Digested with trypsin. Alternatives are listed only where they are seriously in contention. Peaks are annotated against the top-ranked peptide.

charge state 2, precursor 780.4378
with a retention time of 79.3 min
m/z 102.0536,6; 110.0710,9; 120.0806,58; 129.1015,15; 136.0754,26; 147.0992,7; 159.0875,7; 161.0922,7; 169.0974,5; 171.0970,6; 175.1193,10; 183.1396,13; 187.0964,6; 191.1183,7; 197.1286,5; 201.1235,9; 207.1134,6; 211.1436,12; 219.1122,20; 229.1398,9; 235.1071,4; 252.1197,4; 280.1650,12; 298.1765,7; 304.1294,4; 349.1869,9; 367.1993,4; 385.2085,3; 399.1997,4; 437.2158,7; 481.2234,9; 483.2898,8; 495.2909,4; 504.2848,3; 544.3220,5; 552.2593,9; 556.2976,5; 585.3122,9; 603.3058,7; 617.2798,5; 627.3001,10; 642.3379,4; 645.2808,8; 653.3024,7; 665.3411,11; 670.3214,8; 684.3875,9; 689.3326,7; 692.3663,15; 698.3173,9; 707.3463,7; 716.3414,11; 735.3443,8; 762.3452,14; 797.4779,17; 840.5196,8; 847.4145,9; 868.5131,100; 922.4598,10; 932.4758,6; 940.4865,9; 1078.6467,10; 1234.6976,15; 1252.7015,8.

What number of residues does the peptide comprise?
15 residues.

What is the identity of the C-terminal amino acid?
Alanine (A).

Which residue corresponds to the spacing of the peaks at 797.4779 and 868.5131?
The distance between the peaks is 71.0352, which fits the residue mass of alanine (A), 71.0371.

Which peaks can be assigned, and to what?
120.0806 → imm. F
161.0922 → y2+
280.1650 → PLS-H2O internal
298.1765 → PLS internal
385.2085 → PLSS internal
483.2898 → b9++
684.3875 → b6+
692.3663 → y7+
797.4779 → b7+
840.5196 → a8+
868.5131 → b8+
1078.6467 → b10+
1234.6976 → b12-H2O+
1252.7015 → b12+

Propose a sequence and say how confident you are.
KIDIDVLAPLSSFAA, firm, 99%

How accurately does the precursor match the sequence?
Error +0.2 ppm vs. calculated m/z 780.4376.

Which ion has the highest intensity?
The peak at m/z 868.5131 is b8+: the first 8 residues (KIDIDVLA), charge 1+.

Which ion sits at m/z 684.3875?
At m/z 684.3875: b6+, corresponding to the first 6 residues (KIDIDV), charge 1+.